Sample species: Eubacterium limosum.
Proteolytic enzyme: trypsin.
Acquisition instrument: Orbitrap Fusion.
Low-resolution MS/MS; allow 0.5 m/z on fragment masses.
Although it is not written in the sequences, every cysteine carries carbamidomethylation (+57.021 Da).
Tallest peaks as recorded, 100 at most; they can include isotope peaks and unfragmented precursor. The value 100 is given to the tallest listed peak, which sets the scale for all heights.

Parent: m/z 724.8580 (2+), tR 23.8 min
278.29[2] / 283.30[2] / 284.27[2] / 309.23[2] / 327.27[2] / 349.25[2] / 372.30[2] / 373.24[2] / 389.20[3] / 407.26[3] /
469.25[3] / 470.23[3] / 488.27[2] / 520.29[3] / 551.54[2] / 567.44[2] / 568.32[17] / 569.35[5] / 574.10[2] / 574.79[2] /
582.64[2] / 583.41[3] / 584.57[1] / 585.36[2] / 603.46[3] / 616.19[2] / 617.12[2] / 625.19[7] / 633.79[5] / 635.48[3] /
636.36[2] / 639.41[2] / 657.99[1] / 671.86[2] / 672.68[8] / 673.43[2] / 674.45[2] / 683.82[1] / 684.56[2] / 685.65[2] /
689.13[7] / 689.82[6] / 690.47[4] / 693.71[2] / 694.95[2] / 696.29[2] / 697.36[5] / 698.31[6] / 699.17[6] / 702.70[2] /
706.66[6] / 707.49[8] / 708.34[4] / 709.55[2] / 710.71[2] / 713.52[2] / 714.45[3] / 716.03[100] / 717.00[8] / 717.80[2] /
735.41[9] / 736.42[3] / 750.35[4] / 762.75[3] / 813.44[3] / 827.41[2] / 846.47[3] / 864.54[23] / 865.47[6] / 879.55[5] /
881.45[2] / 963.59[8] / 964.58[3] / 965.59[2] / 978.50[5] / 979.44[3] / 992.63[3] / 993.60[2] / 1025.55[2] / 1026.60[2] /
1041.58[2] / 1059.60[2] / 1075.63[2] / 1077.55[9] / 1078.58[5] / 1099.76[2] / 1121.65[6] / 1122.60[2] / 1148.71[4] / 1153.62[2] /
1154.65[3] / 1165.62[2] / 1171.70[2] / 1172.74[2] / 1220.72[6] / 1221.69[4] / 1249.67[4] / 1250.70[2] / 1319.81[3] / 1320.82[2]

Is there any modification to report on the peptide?
Nope.

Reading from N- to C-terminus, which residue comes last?
That is lysine (K).

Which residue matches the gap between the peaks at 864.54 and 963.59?
Peak-to-peak difference 99.05; matches valine (V), residue mass 99.07.

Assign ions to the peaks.
y2+ 278.29; y3+ 407.26; y4+ 520.29; y6+ 735.41; y7+ 864.54; y8+ 963.59; y9+ 1077.55; y10+ 1148.71; y11+ 1249.67; b7+ 714.45; b11+ 1171.70; y3-H2O+ 389.20; y7-H2O+ 846.47; y9-H2O+ 1059.60; b5-NH3+ 469.25; b6-NH3+ 568.32; b7-NH3+ 697.36; b10-NH3+ 1025.55; b11-NH3+ 1154.65; p-H2O++ 716.03; b6-NH3+ M+1 569.35; y6+ M+1 736.42; y7+ M+1 865.47; y8+ M+1 964.58; y9+ M+1 1078.58; b11+ M+1 1172.74; y11+ M+1 1250.70

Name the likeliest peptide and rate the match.
QATANVESQLEMK - high